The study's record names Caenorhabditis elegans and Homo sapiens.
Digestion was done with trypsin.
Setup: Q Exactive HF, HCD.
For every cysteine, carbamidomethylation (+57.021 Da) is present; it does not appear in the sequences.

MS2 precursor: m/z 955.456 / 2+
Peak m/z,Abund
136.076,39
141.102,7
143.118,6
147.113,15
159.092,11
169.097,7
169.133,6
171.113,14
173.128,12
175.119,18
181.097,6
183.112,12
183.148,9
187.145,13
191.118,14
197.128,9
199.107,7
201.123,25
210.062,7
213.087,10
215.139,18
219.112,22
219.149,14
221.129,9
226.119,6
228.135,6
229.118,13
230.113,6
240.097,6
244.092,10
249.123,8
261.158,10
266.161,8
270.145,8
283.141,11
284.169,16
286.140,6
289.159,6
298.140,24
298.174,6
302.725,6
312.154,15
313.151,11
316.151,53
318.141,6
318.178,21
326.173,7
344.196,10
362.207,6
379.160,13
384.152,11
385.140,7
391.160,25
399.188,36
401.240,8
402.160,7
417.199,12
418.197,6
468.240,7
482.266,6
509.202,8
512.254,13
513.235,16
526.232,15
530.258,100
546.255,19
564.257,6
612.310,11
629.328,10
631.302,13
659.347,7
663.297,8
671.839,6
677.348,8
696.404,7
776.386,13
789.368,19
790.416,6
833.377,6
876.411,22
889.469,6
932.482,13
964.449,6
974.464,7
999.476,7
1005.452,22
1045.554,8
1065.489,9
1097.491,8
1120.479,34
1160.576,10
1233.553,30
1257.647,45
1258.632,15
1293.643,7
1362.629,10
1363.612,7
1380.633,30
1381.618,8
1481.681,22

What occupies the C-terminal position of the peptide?
That is lysine (K).

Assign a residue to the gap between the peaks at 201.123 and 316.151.
A residue mass of 115.027, that of aspartate (D), matches the observed gap of 115.028.

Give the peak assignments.
147.11 is y1 +K, 261.16 is y2 +N, 318.18 is y3 +G, 530.26 is y5 +PD, 631.30 is y6 +T, 789.37 is y8 +GT, 876.41 is y9 +S, 1005.45 is y10 +E, 1120.48 is y11 +D, 1233.55 is y12 +L, 1481.68 is y14 +TF, 201.12 is b2 +IS, 316.15 is b3 +D, 677.35 is b6 +LTF, 1380.63 is b13, 512.25 is y5-H2O, 513.24 is y5-NH3, 1363.61 is y13-NH3, 183.11 is b2-H2O, 298.14 is b3-H2O, 659.35 is b6-H2O, 1362.63 is b13-H2O, 173.13 is a2, 344.20 is internal LTF-H2O, 362.21 is internal LTF, 384.15 is internal PDGN, 417.20 is internal SDLT

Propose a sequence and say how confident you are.
ISDLTFLDESGTTPDGNK 0.99